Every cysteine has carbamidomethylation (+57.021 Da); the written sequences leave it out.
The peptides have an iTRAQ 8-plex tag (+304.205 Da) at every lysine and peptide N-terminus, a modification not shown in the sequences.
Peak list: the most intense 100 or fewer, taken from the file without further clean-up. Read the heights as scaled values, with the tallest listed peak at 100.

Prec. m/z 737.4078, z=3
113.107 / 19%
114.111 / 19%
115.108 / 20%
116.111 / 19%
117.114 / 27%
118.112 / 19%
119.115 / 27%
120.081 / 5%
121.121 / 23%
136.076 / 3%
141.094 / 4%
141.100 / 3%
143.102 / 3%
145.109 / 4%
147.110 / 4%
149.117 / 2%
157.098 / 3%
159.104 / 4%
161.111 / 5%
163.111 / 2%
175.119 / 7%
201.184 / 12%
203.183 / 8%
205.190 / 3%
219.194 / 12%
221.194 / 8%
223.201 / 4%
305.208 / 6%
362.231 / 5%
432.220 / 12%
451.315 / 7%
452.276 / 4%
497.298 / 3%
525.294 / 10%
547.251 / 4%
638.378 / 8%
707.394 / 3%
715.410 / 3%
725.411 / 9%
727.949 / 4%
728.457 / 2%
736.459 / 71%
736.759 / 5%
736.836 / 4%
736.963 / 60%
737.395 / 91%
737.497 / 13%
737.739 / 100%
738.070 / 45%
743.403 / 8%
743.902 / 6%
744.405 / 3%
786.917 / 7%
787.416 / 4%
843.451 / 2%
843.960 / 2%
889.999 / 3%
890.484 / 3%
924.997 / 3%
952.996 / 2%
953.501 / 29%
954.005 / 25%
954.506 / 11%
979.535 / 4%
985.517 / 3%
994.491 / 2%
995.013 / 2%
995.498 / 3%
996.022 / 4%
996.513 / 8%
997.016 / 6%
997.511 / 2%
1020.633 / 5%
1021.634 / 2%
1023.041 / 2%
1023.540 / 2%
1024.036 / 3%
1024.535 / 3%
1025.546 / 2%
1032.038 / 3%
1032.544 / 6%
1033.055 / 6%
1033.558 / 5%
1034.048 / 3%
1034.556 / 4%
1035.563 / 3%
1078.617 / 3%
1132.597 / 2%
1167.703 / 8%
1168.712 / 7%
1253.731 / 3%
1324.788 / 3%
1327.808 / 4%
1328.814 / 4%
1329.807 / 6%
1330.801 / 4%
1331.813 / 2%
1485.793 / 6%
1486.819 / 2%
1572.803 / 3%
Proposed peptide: GYISPYFVKDQER [very high, 99%]
Modified residues: only the fixed ones
Chemical formula: C88[13C]14H156N24[15N]2O28
Monoisotopic mass: 2209.1993 Da
Precursor mass error: +1.0 ppm
Share of listed intensity explained: 30%
Backbone bonds with an ion: 10 of 12
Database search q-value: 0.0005
Protein match: 60 kDa chaperonin (PTTT1_LOCUS29181, A0A8J9X3L6)
Protein positions: 61-73
Taxon: Phaeodactylum tricornutum
Neutral mass: 2209.202 Da
Order not fixed by the main ion series: P5-Y6, Q11-E12
Assigned peaks: 113.107 = reporter, 114.111 = reporter, 115.108 = reporter, 116.111 = reporter, 117.114 = reporter, 118.112 = reporter, 119.115 = reporter, 121.121 = reporter, 136.076 = imm. Y, 175.119 = y1, 362.231 = b1, 432.220 = y3, 497.298 = a2, 525.294 = b2, 547.251 = y4, 638.378 = b3, 707.394 = b4-H2O, 725.411 = b4, 743.403 = y9(2+), 743.902 = y9(2+) iso1, 744.405 = y9(2+) iso2, 786.917 = y10(2+), 787.416 = y10(2+) iso1, 843.451 = y11(2+), 843.960 = y11(2+) iso1, 889.999 = b10(2+), 924.997 = y12(2+), 979.535 = y5, 985.517 = b6, 1078.617 = y6, 1132.597 = b7, 1485.793 = y9, 1572.803 = y10

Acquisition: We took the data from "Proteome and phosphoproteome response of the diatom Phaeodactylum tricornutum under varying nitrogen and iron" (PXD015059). Taxon: Phaeodactylum tricornutum. Experimental condition: material: cells. The digesting enzyme was trypsin. Data acquired on LTQ Orbitrap Velos.